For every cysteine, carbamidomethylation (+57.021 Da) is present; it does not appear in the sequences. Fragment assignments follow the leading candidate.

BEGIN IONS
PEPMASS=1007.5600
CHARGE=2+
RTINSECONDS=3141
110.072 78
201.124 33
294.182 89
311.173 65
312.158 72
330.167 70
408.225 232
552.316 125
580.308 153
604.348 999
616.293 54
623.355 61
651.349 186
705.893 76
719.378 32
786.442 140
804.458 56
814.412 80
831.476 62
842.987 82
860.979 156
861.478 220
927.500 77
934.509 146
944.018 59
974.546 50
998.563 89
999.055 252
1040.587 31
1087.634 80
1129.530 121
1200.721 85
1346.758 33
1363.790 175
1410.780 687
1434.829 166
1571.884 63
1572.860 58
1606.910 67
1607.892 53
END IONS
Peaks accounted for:
m/z 294.182: y2 +FK
m/z 408.225: y3 +N
m/z 604.348: y5 +PV
m/z 719.378: y6 +D
m/z 974.546: y8 +RV
m/z 1087.634: y9 +L
m/z 1200.721: y10 +I
m/z 1363.790: y11 +Y
m/z 1434.829: y12 +A
m/z 1571.884: y13 +H
m/z 786.442: y13^2+
m/z 842.987: y14^2+ +L
m/z 201.124: b2 +LS
m/z 330.167: b3 +E
m/z 580.308: b5 +LH
m/z 651.349: b6 +A
m/z 814.412: b7 +Y
m/z 927.500: b8 +I
m/z 1040.587: b9 +L
m/z 1410.780: b12 +RVD
m/z 705.893: b12^2+
m/z 1606.910: b14 +PV
m/z 860.979: b15^2+ +N
m/z 934.509: b16^2+ +F
m/z 1346.758: y11-NH3
m/z 312.158: b3-H2O
m/z 552.316: a5
m/z 623.355: a6
m/z 998.563: prec-H2O^2+
m/z 999.055: prec-NH3^2+
m/z 311.173: int. PVN
m/z 110.072: imm H
m/z 861.478: b15^2+ 13C
Suggested sequence: LSELHAYILRVDPVNFK
Estimated probability: 0.99
Alternatives: none
Modifications: none
Calculated monoisotopic mass: 2013.1047 Da
Matched intensity: 91%
Bonds covered: 13 of 16
Protein match: Hemoglobin subunit zeta (HBZ, P02008)
Protein positions: 84-100
Protein's organism: Homo sapiens
Neutral mass: 2013.105 Da
Order not fixed by the main ion series: L1-S2, R10-V11, P13-V14

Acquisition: The sample was obtained from Homo sapiens. The proteins underwent trypsin digestion. Fragmentation was carried out by HCD.